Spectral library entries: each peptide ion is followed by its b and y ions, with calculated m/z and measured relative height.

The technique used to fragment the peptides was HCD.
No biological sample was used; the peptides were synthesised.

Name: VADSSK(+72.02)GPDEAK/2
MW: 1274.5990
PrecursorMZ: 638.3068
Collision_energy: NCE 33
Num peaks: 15
147.113 19 y1
171.113 56 b2
218.150 24 y2
286.140 26 b3
347.193 13 y3
373.172 15 b4
462.219 4 y4
559.272 27 y5
616.294 100 y6
717.341 8 b7
816.410 24 y7
903.442 20 y8
990.474 16 y9
1105.501 26 y10
1176.538 6 y11

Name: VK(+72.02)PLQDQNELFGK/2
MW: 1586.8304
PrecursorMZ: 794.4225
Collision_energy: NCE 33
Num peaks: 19
147.113 10 y1
204.134 17 y2
300.192 48 b2
351.203 18 y3
397.245 2 b3
464.287 8 y4
510.329 1 b4
539.762 2 y9^2+
593.329 5 y5
596.304 2 y10^2+
644.830 24 y11^2+
707.372 10 y6
744.888 5 y12^2+
835.431 11 y7
950.458 21 y8
1078.516 25 y9
1124.558 1 b9
1191.600 12 y10
1288.653 100 y11

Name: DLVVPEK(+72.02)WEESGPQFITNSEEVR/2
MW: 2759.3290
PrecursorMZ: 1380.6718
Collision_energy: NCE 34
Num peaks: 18
175.119 23 y1
229.118 100 b2
274.187 14 y2
328.187 76 b3
403.230 10 y3
427.255 6 b4
532.273 7 y4
619.305 13 y5
733.348 11 y6
834.395 38 y7
947.479 18 y8
1094.548 12 y9
1319.659 22 y11
1376.680 24 y12
1463.713 19 y13
1592.755 9 y14
1721.798 6 y15
1907.877 9 y16

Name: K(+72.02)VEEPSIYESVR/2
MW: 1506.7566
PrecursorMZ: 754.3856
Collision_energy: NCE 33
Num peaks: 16
175.119 11 y1
274.187 1 y2
300.192 26 b2
361.219 8 y3
429.234 20 b3
475.751 2 y8^2+
490.262 4 y4
558.277 5 b4
653.325 10 y5
654.328 3 y11^2+
766.409 3 y6
853.441 7 y7
950.494 100 y8
1079.537 26 y9
1208.579 94 y10
1307.648 14 y11

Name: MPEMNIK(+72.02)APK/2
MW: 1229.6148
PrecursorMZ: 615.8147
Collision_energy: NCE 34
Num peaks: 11
147.113 35 y1
244.166 100 y2
315.203 28 y3
358.143 10 b3
515.319 7 y4
550.294 17 y9^2+
628.403 3 y5
742.446 5 y6
873.486 11 y7
1002.529 11 y8
1099.582 6 y9

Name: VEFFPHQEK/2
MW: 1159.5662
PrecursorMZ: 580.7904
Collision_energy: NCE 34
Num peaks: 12
147.113 18 y1
229.118 79 b2
276.155 8 y2
319.666 21 y5^2+
376.187 16 b3
404.214 13 y3
541.273 27 y4
620.308 7 b5
638.326 100 y5
785.394 20 y6
932.462 31 y7
1061.505 13 y8

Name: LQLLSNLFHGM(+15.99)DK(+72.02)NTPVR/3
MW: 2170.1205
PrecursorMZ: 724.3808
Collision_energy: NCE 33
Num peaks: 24
175.119 11 y1
186.124 1 y3^2+
242.150 100 b2
355.234 28 b3
371.240 15 y3
468.318 2 b4
472.288 7 y4
586.331 7 y5
621.798 18 y10^2+
695.333 8 y11^2+
751.875 6 y12^2+
786.447 16 y6
793.406 5 b13^2+
808.896 9 y13^2+
852.412 32 y14^2+
900.951 4 b15^2+
901.474 9 y7
908.954 27 y15^2+
965.496 37 y16^2+
1029.526 3 y17^2+
1048.509 4 y8
1105.531 33 y9
1242.590 23 y10
1389.658 12 y11

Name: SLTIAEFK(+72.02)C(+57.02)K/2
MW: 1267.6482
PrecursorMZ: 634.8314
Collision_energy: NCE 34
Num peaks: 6
147.113 42 y1
201.123 100 b2
302.171 51 b3
307.143 6 y2
486.292 8 b5
762.403 3 b7

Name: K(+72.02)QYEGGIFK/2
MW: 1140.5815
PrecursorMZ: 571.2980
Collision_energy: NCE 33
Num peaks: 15
147.113 33 y1
294.181 42 y2
329.182 49 b2
339.658 1 b5^2+
407.265 5 y3
464.287 6 y4
492.245 20 b3
521.308 31 y5
621.288 3 b4
650.351 24 y6
678.309 3 b5
735.331 4 b6
813.414 100 y7
848.415 8 b7
941.473 18 y8

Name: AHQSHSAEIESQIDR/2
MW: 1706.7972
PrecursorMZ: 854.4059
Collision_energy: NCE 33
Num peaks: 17
175.119 43 y1
209.103 100 b2
337.162 40 b3
424.194 15 b4
561.253 14 b5
618.321 22 y5
642.813 11 y11^2+
648.285 13 b6
747.363 18 y6
818.887 18 y14^2+
860.447 22 y7
989.490 19 y8
1060.527 50 y9
1147.559 60 y10
1284.618 29 y11
1371.650 60 y12
1499.708 26 y13

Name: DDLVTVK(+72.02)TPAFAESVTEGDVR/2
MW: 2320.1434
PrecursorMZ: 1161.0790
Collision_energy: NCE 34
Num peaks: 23
175.119 12 y1
231.061 10 b2
274.187 70 y2
344.145 44 b3
443.214 12 b4
446.236 13 y4
544.261 14 b5
575.278 2 y5
643.330 5 b6
676.326 8 y6
689.336 2 y13^2+
730.369 1 b13^2+
775.394 3 y7
862.427 14 y8
991.469 6 y9
1062.506 11 y10
1209.575 8 y11
1280.612 4 y12
1377.664 100 y13
1478.712 36 y14
1678.828 35 y15
1777.897 6 y16
1878.944 8 y17

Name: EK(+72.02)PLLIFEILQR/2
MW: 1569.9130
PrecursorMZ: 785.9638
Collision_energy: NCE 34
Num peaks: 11
175.119 27 y1
303.178 3 y2
330.166 24 b2
416.262 6 y3
529.346 8 y4
658.388 7 y5
805.457 40 y6
918.541 42 y7
1031.625 31 y8
1144.709 13 y9
1241.762 100 y10

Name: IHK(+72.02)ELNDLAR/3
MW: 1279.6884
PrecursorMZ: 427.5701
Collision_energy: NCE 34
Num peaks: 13
175.119 63 y1
180.124 2 y3^2+
246.156 100 y2
251.150 65 b2
290.658 9 b4^2+
359.240 76 y3
451.266 77 b3
474.267 65 y4
580.309 75 b4
588.310 51 y5
693.393 13 b5
701.394 3 y6
922.463 2 b7